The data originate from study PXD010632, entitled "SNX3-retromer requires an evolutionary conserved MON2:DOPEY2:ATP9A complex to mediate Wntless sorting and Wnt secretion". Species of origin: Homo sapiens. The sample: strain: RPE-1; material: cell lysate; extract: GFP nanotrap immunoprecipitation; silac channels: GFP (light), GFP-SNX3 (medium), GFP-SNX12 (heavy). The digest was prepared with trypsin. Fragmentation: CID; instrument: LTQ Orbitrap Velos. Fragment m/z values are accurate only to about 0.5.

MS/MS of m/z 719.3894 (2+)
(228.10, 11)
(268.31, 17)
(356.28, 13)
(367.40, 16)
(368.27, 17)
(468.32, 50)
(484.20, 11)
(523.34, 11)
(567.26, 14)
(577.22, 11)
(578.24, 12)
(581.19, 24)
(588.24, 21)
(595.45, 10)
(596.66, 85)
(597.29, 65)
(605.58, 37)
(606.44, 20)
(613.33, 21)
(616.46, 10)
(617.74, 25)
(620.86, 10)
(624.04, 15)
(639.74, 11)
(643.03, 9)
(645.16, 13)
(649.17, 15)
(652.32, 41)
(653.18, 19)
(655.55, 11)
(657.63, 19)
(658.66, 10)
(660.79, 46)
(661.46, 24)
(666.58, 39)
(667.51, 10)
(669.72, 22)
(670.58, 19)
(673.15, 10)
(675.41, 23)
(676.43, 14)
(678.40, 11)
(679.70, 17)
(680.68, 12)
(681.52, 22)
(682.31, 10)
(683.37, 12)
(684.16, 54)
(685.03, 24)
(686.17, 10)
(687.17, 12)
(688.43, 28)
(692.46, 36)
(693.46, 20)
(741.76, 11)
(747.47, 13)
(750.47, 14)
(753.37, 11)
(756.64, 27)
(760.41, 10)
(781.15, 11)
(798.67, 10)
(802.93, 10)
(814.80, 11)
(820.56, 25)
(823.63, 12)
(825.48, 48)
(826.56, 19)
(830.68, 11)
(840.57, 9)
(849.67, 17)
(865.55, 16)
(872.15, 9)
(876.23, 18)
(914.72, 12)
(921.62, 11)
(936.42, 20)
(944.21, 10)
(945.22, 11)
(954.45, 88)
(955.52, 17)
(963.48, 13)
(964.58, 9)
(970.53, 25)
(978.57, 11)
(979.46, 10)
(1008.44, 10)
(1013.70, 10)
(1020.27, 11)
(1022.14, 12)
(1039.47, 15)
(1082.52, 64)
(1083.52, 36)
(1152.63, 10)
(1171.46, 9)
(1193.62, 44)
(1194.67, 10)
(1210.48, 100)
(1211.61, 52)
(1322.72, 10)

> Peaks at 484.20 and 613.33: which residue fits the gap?
The difference is 129.13, which corresponds to glutamate (E), residue mass 129.04.

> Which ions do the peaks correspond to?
{"y2 +LK(+8)": 268.31, "y3 +V": 367.40, "y4 +T": 468.32, "y5 +I": 581.19, "y7 +DE": 825.48, "y8 +E": 954.45, "y9 +Q": 1082.52, "y10 +Q": 1210.48, "y10^2": 605.58, "b2 +VQ": 228.10, "b3 +Q": 356.28, "b4 +Q": 484.20, "b5 +E": 613.33, "b8 +DEI": 970.53, "y7 M+1": 826.56, "y8 M+1": 955.52, "y9 M+1": 1083.52, "y10 M+1": 1211.61}

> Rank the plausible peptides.
#1 VQQQEDEITVLK(+8) - 99%